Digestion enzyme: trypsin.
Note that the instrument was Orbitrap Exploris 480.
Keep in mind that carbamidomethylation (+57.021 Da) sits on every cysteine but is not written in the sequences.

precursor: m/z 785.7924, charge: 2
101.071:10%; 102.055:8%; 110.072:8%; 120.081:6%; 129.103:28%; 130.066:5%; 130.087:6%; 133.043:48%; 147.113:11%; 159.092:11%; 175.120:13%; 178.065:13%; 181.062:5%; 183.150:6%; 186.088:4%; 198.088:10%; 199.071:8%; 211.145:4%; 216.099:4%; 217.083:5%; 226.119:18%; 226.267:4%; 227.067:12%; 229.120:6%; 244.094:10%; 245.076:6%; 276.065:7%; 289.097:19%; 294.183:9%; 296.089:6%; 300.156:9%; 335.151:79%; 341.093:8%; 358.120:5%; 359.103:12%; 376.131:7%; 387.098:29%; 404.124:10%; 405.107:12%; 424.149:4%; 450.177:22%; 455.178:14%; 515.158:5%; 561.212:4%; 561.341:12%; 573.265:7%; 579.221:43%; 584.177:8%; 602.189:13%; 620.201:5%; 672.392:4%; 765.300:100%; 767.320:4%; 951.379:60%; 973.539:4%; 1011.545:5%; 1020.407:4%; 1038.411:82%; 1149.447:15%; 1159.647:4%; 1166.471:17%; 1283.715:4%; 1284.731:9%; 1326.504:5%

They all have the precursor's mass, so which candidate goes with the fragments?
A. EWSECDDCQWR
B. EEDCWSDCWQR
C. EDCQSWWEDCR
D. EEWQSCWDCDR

Option C. Matched b and y ions by option: 1 for A, 1 for B, 12 for C and 2 for D.

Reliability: 90%
Explained peaks: imm Q (101.071), a1 (102.055), imm C(cam) (133.043), imm W (159.092), y1 (175.120), internal-QS-H2O (198.088), internal-QS (216.099), a2 (217.083), b2-H2O (227.067), b2 (245.076), internal-DC (276.065), internal-CQ (289.097), y2 (335.151), internal-CQS-H2O (358.120), internal-CQS (376.131), b3-H2O (387.098), internal-DCQ (404.124), b3 (405.107), y3 (450.177), b4-H2O (515.158), y4-H2O (561.212), y4 (579.221), b5-H2O (602.189), b5 (620.201), y5 (765.300), y6 (951.379), y7-H2O (1020.407), y7 (1038.411), y8-NH3 (1149.447), y8 (1166.471), y9 (1326.504)